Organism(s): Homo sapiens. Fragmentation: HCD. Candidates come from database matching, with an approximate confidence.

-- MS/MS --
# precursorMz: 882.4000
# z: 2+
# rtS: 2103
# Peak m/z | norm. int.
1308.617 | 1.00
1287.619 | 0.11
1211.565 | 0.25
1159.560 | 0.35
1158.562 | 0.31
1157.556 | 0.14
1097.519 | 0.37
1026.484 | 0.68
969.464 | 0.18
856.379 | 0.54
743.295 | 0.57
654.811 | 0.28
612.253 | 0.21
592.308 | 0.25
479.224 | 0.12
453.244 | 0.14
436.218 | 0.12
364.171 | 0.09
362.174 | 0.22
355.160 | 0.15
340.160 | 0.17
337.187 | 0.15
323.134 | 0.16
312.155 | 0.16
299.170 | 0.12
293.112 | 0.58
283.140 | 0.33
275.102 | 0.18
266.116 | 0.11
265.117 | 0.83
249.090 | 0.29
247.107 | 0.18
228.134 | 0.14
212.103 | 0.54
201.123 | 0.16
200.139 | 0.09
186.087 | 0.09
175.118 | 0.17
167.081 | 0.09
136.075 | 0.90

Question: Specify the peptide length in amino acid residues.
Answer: It has 14 residues.

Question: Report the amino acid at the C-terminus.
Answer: R, that is, arginine.

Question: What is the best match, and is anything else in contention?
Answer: EYYPNAGLIMNYC(+57.02)R
Certainty: 99%

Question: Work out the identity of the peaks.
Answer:
- 175.118: y1 +R
- 612.253: y4 +NYC(+57.02)
- 743.295: y5 +M
- 856.379: y6 +I
- 969.464: y7 +L
- 1026.484: y8 +G
- 1097.519: y9 +A
- 1211.565: y10 +N
- 1308.617: y11 +P
- 654.811: y11^2+
- 293.112: b2 +EY
- 275.102: b2-H2O
- 265.117: a2
- 186.087: NA internal
- 212.103: PN internal
- 283.140: PNA internal
- 340.160: PNAG internal
- 453.244: PNAGL internal
- 136.075: imm Y

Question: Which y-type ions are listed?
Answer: y1, y4, y5, y6, y7, y8, y9, y10 and y11.

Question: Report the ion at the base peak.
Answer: It is y11 at m/z 1308.617: the last 11 residues (PNAGLIMNYCR), charge 1+.

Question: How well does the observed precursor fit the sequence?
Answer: The calculated value is m/z 882.3976, and the resulting error is +2.7 ppm.